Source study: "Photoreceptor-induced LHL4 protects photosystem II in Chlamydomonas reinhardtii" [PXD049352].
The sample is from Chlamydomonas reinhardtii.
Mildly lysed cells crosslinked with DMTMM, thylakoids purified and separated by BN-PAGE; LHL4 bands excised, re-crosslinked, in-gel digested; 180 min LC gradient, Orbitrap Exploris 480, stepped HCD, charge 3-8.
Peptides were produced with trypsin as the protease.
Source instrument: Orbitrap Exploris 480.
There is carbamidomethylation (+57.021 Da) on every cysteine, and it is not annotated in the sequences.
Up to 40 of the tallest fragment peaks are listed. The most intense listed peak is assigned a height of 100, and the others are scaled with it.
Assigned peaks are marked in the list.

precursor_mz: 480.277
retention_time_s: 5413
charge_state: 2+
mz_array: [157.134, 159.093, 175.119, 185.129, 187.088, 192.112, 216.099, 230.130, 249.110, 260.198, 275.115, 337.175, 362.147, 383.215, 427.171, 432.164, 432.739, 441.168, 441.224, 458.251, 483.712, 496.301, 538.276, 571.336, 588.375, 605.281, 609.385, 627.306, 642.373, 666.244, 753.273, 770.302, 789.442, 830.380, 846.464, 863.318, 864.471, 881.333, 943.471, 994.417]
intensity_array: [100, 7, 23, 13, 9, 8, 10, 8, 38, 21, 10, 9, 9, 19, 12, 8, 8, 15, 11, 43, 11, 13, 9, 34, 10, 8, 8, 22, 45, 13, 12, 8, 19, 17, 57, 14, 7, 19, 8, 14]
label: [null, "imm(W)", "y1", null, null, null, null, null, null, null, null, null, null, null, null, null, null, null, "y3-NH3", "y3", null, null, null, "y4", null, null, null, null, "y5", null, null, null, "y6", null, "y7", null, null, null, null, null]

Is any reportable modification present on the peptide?
No.

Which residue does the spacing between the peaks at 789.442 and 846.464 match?
The distance between the peaks is 57.022, which fits the residue mass of glycine (G), 57.021.

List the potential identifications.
{"LGFALPWR": "firm"}

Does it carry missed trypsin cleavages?
No missed sites.

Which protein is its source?
Peptidase S49 domain-containing protein (CHLRE_10g444550v5, A0A2K3DAQ7), residues 114 to 121.